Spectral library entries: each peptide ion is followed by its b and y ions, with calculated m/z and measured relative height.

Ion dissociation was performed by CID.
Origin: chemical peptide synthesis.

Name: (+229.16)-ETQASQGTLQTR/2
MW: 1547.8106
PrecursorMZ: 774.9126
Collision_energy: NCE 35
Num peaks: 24
276.167 5 y2
359.213 55 b1
404.225 9 y3
460.260 27 b2
481.257 1 y9^2
517.309 16 y4
545.286 2 y10^2
588.319 60 b3
595.810 1 y11^2
618.357 10 y5
659.356 69 b4
675.378 43 y6
746.388 44 b5
803.437 21 y7
874.447 44 b6
890.469 67 y8
931.468 21 b7
961.506 70 y9
1032.516 41 b8
1089.565 42 y10
1145.600 30 b9
1190.612 100 y11
1273.659 22 b10
1374.706 18 b11

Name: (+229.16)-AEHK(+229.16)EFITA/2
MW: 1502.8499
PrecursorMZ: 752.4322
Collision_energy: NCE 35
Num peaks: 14
301.207 4 b1
430.250 10 b2
462.787 8 b4^2
527.308 28 b5^2
567.309 4 b3
580.298 2 y5
600.843 65 b6^2
602.332 3 y8^2
657.385 100 b7^2
707.908 37 b8^2
937.556 5 y6
1053.609 1 b5
1074.615 10 y7
1203.657 4 y8

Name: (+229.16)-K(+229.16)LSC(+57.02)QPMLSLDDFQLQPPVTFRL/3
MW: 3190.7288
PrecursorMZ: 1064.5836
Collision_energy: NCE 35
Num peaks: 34
415.250 1 y7^2
536.319 5 y4
538.320 6 b5^2
586.847 1 b6^2
587.428 3 b1
652.367 11 b7^2
700.512 2 b2
708.909 14 b8^2
732.440 5 y6
752.425 6 b9^2
787.544 1 b3
808.967 2 b10^2
829.493 100 y7
866.481 22 b11^2
923.994 36 b12^2
947.575 2 b4
957.552 15 y8
997.528 9 b13^2
1070.636 6 y9
1075.633 9 b5
1118.099 35 b15^2
1182.129 72 b16^2
1198.694 5 y10
1230.655 2 b17^2
1303.727 2 b7
1328.716 9 b19^2
1345.763 5 y11
1379.240 1 b20^2
1416.811 6 b8
1460.790 3 y12
1503.843 1 b9
1575.817 3 y13
1688.901 1 y14
1775.933 2 y15

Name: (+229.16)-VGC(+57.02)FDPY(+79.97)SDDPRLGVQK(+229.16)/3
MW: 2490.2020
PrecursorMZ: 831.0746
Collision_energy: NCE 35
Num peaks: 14
376.276 3 y1
504.334 2 y2
513.835 100 y7^2
571.348 1 y8^2
603.403 2 y3
660.424 2 y4
773.508 3 y5
793.893 3 y11^2
808.386 14 b5
842.419 5 y12^2
944.911 1 b14^2
1026.662 4 y7
1350.527 2 b9
1465.554 17 b10

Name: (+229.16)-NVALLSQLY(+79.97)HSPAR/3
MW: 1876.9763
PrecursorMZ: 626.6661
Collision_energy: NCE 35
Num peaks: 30
215.624 5 y4^2
246.156 2 y2
284.154 6 y5^2
343.209 41 y3
344.213 13 b1
405.668 19 y6^2
430.241 32 y4
443.282 16 b2
462.210 18 y7^2
514.319 100 b3
526.240 7 y8^2
567.300 35 y5
569.756 30 y9^2
627.403 2 b4
682.840 5 y11^2
718.358 3 y12^2
724.879 11 b10^2
740.487 50 b5
767.893 3 y13^2
768.395 20 b11^2
810.329 45 y6
816.921 4 b12^2
827.519 20 b6
852.440 23 b13^2
923.414 25 y7
955.577 16 b7
1051.472 2 y8
1068.661 7 b8
1138.504 9 y9
1311.691 7 b9